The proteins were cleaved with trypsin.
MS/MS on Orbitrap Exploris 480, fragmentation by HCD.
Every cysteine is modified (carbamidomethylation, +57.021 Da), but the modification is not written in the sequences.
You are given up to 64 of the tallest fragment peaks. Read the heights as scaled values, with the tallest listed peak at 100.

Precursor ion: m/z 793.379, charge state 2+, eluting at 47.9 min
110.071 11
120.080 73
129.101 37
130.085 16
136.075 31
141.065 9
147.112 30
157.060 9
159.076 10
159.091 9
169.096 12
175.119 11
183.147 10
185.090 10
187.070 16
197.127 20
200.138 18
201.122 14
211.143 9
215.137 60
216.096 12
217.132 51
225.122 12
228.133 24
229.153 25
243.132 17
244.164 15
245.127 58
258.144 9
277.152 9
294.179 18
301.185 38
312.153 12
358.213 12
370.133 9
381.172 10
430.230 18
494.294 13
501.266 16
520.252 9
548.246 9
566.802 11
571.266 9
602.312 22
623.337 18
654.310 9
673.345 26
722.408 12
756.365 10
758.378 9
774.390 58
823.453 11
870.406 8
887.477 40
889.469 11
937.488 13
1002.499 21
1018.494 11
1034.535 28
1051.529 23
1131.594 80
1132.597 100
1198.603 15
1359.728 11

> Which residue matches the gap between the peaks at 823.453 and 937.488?
The residue mass of asparagine (N) is 114.043, which matches the gap of 114.035.

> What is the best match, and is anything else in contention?
ADNSFNNTVESLFK
P(correct): 0.99

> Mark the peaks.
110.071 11 unknown
120.080 73 immonium F
129.101 37 y1-18
130.085 16 y1-17
136.075 31 unknown
141.065 9 unknown
147.112 30 y1
157.060 9 unknown
159.076 10 a2
159.091 9 unknown
169.096 12 unknown
175.119 11 unknown
183.147 10 unknown
185.090 10 unknown
187.070 16 b2
197.127 20 unknown
200.138 18 unknown
201.122 14 unknown
211.143 9 unknown
215.137 60 unknown
216.096 12 unknown
217.132 51 unknown
225.122 12 unknown
228.133 24 unknown
229.153 25 unknown
243.132 17 unknown
244.164 15 unknown
245.127 58 unknown
258.144 9 unknown
277.152 9 y2-17
294.179 18 y2
301.185 38 unknown
312.153 12 unknown
358.213 12 unknown
370.133 9 b4-18
381.172 10 unknown
430.230 18 unknown
494.294 13 y4
501.266 16 unknown
520.252 9 unknown
548.246 9 unknown
566.802 11 unknown
571.266 9 unknown
602.312 22 unknown
623.337 18 y5
654.310 9 unknown
673.345 26 unknown
722.408 12 y6
756.365 10 unknown
758.378 9 unknown
774.390 58 unknown
823.453 11 y7
870.406 8 unknown
887.477 40 unknown
889.469 11 unknown
937.488 13 y8
1002.499 21 unknown
1018.494 11 unknown
1034.535 28 unknown
1051.529 23 y9
1131.594 80 unknown
1132.597 100 unknown
1198.603 15 y10
1359.728 11 unknown
Probable second peptide in the scan: ELSSATTTNINLPFITATAEGPK, 3+, precursor 792.75. Ions: 243.132 [b2] | 244.164 [y2] | 301.185 [y3] | 430.230 [y4] | 501.266 [y5] | 602.312 [y6] | 673.345 [y7] | 774.390 [y8] | 887.477 [y9] | 1018.494 [b10] | 1131.594 [y11]